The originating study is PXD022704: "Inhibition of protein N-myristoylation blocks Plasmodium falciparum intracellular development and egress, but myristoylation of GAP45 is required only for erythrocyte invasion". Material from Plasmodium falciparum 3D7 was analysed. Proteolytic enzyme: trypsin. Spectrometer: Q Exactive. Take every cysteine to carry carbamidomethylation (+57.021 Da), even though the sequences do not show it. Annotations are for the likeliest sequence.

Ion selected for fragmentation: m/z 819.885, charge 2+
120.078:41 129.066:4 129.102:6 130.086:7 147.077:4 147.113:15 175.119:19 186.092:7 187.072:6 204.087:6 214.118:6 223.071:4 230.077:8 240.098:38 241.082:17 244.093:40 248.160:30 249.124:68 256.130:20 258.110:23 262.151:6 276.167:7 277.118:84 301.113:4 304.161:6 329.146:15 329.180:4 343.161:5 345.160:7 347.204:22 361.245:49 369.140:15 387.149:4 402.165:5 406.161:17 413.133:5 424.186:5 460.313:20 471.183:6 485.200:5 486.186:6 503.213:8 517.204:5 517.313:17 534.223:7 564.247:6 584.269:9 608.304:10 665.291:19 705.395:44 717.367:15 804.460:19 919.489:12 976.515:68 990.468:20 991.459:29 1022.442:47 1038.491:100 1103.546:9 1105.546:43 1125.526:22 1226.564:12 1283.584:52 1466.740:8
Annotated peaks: 147.113 y1, 248.160 y2, 361.245 y3, 460.313 y4, 705.395 y6, 804.460 y7, 919.489 y8, 976.515 y9, 1105.546 y10, 277.118 b2, 406.161 b3, 534.223 b4, 129.102 y1-H2O, 130.086 y1-NH3, 608.304 y11-H2O++, 249.124 a2, 187.072 internal EG, 214.118 internal VN, 240.098 internal EQ-H2O, 258.110 internal EQ, 329.146 internal DVN, 345.160 internal VNM, 369.140 internal EEQ-H2O, 387.149 internal EEQ, 120.078 imm. F
ID: FEEQEGDVNMVLTK
Reliability: 0.99
PTMs: none
Formula: C70H111N17O26S
Theoretical neutral mass: 1637.7607 Da
Cleavages seen: 11 of 13
From protein: Mitochondrial acidic protein MAM33, putative (PF3D7_1434800, Q8ILB6)
Protein's organism: Plasmodium falciparum
Measured neutral mass: 1637.755 Da